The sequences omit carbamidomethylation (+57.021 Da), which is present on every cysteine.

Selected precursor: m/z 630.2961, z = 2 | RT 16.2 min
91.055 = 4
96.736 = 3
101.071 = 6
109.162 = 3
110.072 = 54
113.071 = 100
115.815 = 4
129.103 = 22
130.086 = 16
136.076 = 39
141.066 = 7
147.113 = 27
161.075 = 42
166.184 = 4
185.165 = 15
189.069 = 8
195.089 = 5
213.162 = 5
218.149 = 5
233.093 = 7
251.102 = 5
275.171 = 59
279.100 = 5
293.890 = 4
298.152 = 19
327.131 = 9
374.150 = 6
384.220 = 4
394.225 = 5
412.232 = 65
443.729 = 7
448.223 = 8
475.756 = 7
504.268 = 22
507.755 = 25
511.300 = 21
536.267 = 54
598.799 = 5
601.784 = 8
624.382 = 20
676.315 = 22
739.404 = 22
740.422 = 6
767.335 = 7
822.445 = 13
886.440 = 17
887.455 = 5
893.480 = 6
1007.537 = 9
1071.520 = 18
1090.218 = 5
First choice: GMGGAM(ox)DLVHGAK
Reliability: 99%
PTMs: oxidation on M6
Calculated mass: 1258.5798 Da
Species: Helicobacter pylori
Precursor neutral mass: 1258.578 Da
Peak annotations:
y4	412.232
y3	275.171
immonium H	110.072
y11++	536.267
a2	161.075
y1	147.113
y10++	507.755
y1-H2O	129.103
y11-CH4SO++	504.268
y7	739.404
y5	511.300
y6	624.382
y11	1071.520
y8	886.440
y1-NH3	130.086
internal-LV-CO	185.165
y8-CH4SO	822.445
b2	189.069
y12++	601.784
y8++	443.729
y10-CH4SO++	475.756
y9-CH4SO	893.480
b5	374.150
internal-LV	213.162
internal-HG	195.089
y2	218.149

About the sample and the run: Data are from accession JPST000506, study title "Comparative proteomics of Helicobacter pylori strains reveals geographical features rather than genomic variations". The proteins had been digested by trypsin.